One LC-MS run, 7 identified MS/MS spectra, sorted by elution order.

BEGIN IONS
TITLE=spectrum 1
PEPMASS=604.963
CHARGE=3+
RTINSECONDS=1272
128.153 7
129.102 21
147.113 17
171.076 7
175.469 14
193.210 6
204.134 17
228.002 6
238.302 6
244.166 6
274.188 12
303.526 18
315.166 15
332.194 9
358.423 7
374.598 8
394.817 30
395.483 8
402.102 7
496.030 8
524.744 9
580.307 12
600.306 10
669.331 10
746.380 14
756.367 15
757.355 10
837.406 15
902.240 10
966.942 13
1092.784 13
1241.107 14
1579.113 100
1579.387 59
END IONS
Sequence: RPATSSSSTTEQTFQGK, probability 0.90
Monoisotopic mass: 1811.8650 Da; Protein: Putative signal recognition particle 19 kD protein (G4VIQ2); Order taken from the database: R1-S6, S7-T10, E11-Q12, T13-F14
Peak assignments:
129.102: y1-H2O
147.113: y1
204.134: y2
315.166: y3-NH3
332.194: y3
580.307: y5
600.306: b6
669.331: b7-H2O
756.367: b8-H2O
757.355: b8-NH3
837.406: y7

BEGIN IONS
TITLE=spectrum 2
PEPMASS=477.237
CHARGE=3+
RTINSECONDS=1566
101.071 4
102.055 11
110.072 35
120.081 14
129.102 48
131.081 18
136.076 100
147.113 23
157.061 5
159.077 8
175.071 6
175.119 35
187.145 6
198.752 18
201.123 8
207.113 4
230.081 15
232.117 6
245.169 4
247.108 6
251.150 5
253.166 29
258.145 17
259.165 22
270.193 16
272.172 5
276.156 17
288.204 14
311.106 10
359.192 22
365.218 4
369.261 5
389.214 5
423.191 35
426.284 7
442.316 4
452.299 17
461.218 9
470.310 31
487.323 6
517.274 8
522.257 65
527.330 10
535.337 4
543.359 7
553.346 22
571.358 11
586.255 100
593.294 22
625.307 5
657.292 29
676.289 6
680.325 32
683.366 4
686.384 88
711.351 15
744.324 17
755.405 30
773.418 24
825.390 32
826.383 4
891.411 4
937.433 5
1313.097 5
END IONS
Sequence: IRVTTDSAYM[Oxidation]EK, probability 0.99
Monoisotopic mass: 1428.6919 Da; Protein: Pyruvate kinase (A0A3Q0KH21); Order taken from the database: I1-R2
Peak assignments:
102.055: immonium E
129.102: y1-H2O
131.081: int SA-CO
136.076: immonium Y
147.113: y1
159.077: int SA
201.123: int VT
253.166: b2-NH3
258.145: y2-H2O
270.193: b2
276.156: y2
311.106: int YM[Oxidation]
359.192: y3-CH4SO
369.261: b3
423.191: y3
442.316: a4
452.299: b4-H2O
470.310: b4
522.257: y4-CH4SO
543.359: a5
553.346: b5-H2O
571.358: b5
586.255: y4
593.294: y5-CH4SO
657.292: y5
680.325: y6-CH4SO
686.384: b6
744.324: y6
755.405: b7-H2O
773.418: b7

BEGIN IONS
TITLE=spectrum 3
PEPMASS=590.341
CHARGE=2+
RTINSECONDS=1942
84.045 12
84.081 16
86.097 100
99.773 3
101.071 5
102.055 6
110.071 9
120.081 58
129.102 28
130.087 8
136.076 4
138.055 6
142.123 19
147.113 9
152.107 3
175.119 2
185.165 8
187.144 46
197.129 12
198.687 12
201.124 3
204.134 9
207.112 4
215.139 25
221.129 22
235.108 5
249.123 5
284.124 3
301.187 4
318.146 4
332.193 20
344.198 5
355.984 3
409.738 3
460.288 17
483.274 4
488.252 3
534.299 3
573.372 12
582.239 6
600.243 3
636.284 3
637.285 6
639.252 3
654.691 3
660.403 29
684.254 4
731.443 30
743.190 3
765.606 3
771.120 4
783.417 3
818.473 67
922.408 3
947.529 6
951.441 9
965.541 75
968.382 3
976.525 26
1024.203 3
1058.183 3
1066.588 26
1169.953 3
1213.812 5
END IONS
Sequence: ITFSASLKGQK, probability 0.99
Monoisotopic mass: 1178.6659 Da; Order taken from the database: G9-Q10
Peak assignments:
84.045: immonium Q-NH3
84.081: immonium K-NH3
86.097: immonium L/I
101.071: immonium Q
120.081: immonium F
129.102: y1-H2O
130.087: y1-NH3
147.113: y1
187.144: a2
197.129: b2-H2O
201.124: int SL
207.112: int FS-CO
215.139: b2
221.129: int TF-CO
235.108: int FS
249.123: int TF
332.193: y3
344.198: b3-H2O
409.738: y8++
460.288: y4
483.274: y9++
573.372: y5
660.403: y6
731.443: y7
818.473: y8
947.529: y9-H2O
965.541: y9
1066.588: y10

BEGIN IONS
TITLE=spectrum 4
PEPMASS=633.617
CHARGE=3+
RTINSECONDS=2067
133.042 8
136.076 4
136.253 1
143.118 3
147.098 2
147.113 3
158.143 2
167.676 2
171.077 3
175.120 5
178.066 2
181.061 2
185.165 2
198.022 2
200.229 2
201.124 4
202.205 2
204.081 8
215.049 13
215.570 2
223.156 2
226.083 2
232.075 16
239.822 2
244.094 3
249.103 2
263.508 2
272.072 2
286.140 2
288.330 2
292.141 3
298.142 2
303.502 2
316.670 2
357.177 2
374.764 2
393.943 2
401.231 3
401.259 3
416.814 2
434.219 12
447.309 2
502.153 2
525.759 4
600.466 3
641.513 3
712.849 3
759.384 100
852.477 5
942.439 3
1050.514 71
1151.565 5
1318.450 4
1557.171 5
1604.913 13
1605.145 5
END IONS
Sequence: AC[Carbamidomethyl]QDIC[Carbamidomethyl]TPGHPIDVC[Carbamidomethyl]R, probability 0.90
Monoisotopic mass: 1897.8233 Da; Protein: Putative kunitz-type protease inhibitor (A0A3Q0KUE0); Order taken from the database: A1-C2, Q3-D4, I5-C6, P8-H10, P11-D13, V14-C15
Peak assignments:
133.042: immonium C(cam)
175.120: y1
204.081: a2
232.075: b2
244.094: int QD
292.141: int PGH
357.177: int QDI
434.219: y3
525.759: y9++
712.849: y12++
759.384: y6
1050.514: y9
1151.565: y10

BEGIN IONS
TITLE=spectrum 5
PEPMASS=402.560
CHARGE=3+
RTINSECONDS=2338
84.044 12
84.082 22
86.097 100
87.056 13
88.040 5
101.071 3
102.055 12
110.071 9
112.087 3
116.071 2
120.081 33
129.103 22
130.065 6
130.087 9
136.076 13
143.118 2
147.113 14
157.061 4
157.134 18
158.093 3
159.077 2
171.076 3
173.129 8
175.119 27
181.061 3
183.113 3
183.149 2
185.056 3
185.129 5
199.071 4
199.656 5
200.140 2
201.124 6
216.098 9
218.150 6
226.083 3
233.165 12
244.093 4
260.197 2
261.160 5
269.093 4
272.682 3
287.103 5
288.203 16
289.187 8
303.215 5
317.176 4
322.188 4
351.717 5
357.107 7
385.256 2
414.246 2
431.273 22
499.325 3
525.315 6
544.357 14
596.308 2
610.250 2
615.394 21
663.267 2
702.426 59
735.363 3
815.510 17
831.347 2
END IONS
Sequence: NEFLSAIQKR, probability 0.99
Monoisotopic mass: 1204.6564 Da; Protein: Malate dehydrogenase (G4V7Z7); Order taken from the database: N1-E2
Peak assignments:
84.044: immonium E-H2O
84.082: immonium K-NH3
86.097: immonium L/I
87.056: a1
101.071: immonium Q
102.055: immonium E
112.087: immonium R-NH3
120.081: immonium F
157.134: int AI-CO
158.093: y1-NH3
159.077: int SA
173.129: int LS-CO
175.119: y1
183.113: int LS-H2O
185.129: int AI
201.124: int LS
216.098: a2
226.083: b2-H2O
233.165: int FL-CO
244.093: b2
261.160: int FL
272.682: y4++
303.215: y2
351.717: y6++
414.246: y3-NH3
431.273: y3
544.357: y4
615.394: y5
702.426: y6
815.510: y7

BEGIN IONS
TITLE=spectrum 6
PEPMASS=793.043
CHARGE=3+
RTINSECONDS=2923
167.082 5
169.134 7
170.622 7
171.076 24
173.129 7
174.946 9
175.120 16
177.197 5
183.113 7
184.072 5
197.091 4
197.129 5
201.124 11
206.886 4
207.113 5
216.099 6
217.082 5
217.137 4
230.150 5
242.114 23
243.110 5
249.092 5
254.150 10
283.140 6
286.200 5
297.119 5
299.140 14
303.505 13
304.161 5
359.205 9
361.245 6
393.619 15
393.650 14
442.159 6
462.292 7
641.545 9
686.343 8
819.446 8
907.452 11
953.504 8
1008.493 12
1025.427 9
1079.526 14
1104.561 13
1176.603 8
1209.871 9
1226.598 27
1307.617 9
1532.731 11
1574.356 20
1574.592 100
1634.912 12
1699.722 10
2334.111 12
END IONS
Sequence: LSNNSDTNPAHFATGSWDTTIK, probability 0.90
Monoisotopic mass: 2376.0982 Da; Protein: WD_REPEATS_REGION domain-containing protein (A0A5K4EZT6); Order taken from the database: L1-S2, N3-H11, G15-D18, T20-K22
Peak assignments:
173.129: a2
183.113: b2-H2O
201.124: b2
361.245: y3
462.292: y4
907.452: y8
1008.493: y9
1079.526: y10
1226.598: y11

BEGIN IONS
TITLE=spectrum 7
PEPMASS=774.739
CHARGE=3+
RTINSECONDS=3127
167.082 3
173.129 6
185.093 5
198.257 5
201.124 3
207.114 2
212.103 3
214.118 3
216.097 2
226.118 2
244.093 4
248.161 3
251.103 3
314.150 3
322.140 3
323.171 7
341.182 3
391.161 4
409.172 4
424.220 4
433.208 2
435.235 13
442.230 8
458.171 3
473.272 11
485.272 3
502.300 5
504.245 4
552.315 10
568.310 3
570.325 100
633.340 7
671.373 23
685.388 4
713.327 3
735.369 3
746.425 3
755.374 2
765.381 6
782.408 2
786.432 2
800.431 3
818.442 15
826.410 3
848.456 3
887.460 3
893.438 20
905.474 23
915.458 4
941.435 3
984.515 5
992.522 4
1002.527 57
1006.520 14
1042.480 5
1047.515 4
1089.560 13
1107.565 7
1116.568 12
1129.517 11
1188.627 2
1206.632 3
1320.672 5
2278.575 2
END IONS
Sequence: SAYSLKDQLTVNPSFTPPGATK, probability 0.99
Monoisotopic mass: 2321.1903 Da; Protein: Glycogen debranching enzyme (A0A3Q0KC14); Order taken from the database: S1-Y3, L5-D7, P18-A20, T21-K22
Peak assignments:
167.082: int PS-H2O
173.129: int SL-CO
185.093: int PS
201.124: int SL
212.103: int NP
214.118: int VN
216.097: int DQ-CO
226.118: int PGA
244.093: int DQ
248.161: y2
251.103: int YS
322.140: b3
323.171: int PPGA
391.161: b4-H2O
409.172: b4
424.220: int PPGAT
433.208: int PSFT
473.272: y5
485.272: int LKDQ
504.245: b5-H2O
552.315: y6-H2O
570.325: y6
671.373: y7
765.381: b7
800.431: y8-H2O
818.442: y8
887.460: y9-H2O
893.438: b8
905.474: y9
984.515: y10-H2O
992.522: y19-NH3++
1002.527: y10
1006.520: b9
1089.560: b10-H2O
1107.565: b10
1116.568: y11
1188.627: b11-H2O
1206.632: b11
1320.672: b12

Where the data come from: Derived from Schistosoma mansoni. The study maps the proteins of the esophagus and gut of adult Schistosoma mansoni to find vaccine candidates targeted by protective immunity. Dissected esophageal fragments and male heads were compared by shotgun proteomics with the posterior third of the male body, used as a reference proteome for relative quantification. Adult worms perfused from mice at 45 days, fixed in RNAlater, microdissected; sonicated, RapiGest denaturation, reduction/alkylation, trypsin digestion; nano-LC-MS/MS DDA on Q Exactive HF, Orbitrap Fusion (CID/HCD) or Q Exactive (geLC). The protease here was trypsin.